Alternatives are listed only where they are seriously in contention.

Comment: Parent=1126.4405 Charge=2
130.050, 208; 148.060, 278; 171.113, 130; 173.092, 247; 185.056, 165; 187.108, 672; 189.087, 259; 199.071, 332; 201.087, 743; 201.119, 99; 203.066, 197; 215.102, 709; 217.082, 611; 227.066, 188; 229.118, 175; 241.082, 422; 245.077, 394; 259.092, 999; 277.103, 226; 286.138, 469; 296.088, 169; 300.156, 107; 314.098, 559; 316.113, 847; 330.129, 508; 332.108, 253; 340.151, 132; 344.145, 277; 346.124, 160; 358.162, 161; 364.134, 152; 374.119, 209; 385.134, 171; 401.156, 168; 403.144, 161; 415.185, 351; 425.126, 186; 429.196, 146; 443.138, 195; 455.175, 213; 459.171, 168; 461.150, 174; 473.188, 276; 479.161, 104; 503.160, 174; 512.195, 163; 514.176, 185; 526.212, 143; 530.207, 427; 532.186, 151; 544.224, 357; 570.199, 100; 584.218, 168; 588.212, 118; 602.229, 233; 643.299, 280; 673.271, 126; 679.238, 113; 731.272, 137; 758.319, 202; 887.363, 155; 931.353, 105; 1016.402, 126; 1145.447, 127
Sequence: DVAEDLDEEEVDDVAEDSEE
Probability: 0.99
PTMs: none
Elemental formula: C89H134N20O48
Cleavages seen: 14 of 19
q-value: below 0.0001
Stretches of unproven order: D1-V2, V11-V14, A15-E16
Peaks accounted for: {"y2-H2O": 259.092, "internal AED": 316.113, "b2": 215.102, "a2": 187.108, "internal EDS-H2O": 314.098, "internal VDD": 330.129, "b3": 286.138, "b5": 530.207, "b4": 415.185, "b6": 643.299, "y1": 148.060, "internal DLD": 344.145, "internal EDLD": 473.188, "internal EDS": 332.108, "y2": 277.103, "internal DEE": 374.119, "y1-H2O": 130.050, "b7": 758.319, "internal DEEE": 503.160, "y4-H2O": 461.150, "internal EVDD": 459.171, "b5-H2O": 512.195, "internal EDL": 358.162, "internal AEDS": 403.144, "y3-H2O": 346.124, "b8": 887.363, "y3": 364.134, "internal AEDL": 429.196, "internal EDL-H2O": 340.151, "b10": 1145.447, "b9": 1016.402, "y6": 679.238, "internal VAE": 300.156, "y4": 479.161}

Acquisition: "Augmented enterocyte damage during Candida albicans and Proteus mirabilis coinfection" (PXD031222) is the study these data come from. The study covers Candida albicans and Proteus mirabilis HI4320. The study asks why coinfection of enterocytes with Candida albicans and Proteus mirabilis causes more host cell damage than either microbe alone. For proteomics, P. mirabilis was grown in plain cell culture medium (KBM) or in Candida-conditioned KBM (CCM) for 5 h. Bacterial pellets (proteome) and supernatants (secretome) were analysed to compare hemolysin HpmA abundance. Pellets were bead-beaten in SDS lysis buffer; supernatants were concentrated on C4 SPE. Proteins were reduced, alkylated, acetone-precipitated and digested with trypsin/LysC. Nano-LC on a 50 cm C18 column, positive ESI, Q Exactive HF data-dependent Top15 HCD, label-free. Sample conditions: strain: HI4320; medium: KBM cell culture medium; treatment: none (unconditioned medium); time: 5 h. Digestion was done with trypsin. Source instrument: Q Exactive HF.